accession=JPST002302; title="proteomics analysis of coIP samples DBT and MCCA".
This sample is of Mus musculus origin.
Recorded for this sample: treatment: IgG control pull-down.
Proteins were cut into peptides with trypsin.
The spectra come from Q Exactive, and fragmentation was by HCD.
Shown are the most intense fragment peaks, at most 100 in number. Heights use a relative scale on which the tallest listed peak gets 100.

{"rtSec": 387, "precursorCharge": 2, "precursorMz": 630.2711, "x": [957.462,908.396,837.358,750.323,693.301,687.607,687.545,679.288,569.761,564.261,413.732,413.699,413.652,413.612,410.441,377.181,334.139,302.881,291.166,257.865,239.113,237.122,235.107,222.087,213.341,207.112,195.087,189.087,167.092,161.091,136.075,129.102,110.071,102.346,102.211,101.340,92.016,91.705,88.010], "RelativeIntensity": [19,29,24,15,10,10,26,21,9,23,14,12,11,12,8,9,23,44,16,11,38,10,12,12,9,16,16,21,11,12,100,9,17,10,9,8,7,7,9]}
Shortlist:
  STYASADTGDSGK (prob. 0.99)
Mods: none | Monoisotopic mass: 1258.5313 Da | Precursor mass error: -2.9 ppm | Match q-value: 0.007 | Measured neutral mass: 1258.528 Da | Peptide ends: one end was not made by the enzyme | Order not fixed by the main ion series: S1-T2, T8-D10, S11-K13
Matched peaks: 129.102 y1-H2O, 136.075 immonium Y, 161.091 a2, 189.087 b2, 207.112 YA-CO internal, 235.107 YA internal, 291.166 y3, 334.139 b3-H2O, 564.261 y6, 679.288 y7, 750.323 y8, 837.358 y9, 908.396 y10